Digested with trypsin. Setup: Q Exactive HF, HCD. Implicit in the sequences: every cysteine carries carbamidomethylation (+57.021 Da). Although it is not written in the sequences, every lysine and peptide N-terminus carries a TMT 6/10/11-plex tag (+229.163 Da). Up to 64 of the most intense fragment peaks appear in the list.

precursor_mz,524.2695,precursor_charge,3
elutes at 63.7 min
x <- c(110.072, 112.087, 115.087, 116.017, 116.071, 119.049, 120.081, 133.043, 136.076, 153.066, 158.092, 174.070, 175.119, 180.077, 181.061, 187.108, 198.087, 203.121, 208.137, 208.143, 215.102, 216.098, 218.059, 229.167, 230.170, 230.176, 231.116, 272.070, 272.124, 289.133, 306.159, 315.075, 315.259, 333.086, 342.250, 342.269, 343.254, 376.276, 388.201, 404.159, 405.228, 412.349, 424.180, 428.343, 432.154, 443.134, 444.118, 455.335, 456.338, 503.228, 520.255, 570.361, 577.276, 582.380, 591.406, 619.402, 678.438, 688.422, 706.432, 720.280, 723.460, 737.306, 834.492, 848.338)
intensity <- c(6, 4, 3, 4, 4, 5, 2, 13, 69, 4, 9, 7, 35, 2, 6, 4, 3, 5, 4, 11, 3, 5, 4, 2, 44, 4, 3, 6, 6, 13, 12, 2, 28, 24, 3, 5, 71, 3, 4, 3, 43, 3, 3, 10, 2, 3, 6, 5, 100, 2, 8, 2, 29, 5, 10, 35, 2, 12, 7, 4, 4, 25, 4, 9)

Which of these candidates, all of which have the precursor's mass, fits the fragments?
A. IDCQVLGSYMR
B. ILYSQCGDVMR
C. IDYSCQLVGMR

Option B, ILYSQCGDVMR. b and y ions with a match: 3 for A, 11 for B and 3 for C.

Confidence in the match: secure
Identified fragments: immonium R-NH3 112.09; immonium C(cam) 133.04; immonium Y 136.08; y1-NH3 158.09; y1 175.12; internal DV-CO 187.11; internal SQ-H2O 198.09; internal VM-CO 203.12; internal DV 215.10; internal SQ 216.10; internal CG 218.06; intact tag 230.17; internal VM 231.12; internal GDV 272.12; y2-NH3 289.13; y2 306.16; a1 315.26; internal CGD 333.09; b1 343.25; y3-NH3 388.20; y3 405.23; y7-H2O++ 424.18; a2 428.34; internal CGDV 432.15; b2 456.34; y4-NH3 503.23; y4 520.26; y5 577.28; a3 591.41; b3 619.40; a4 678.44; b4-H2O 688.42; b4 706.43; y6-NH3 720.28; y6 737.31; b5 834.49; y7-NH3 848.34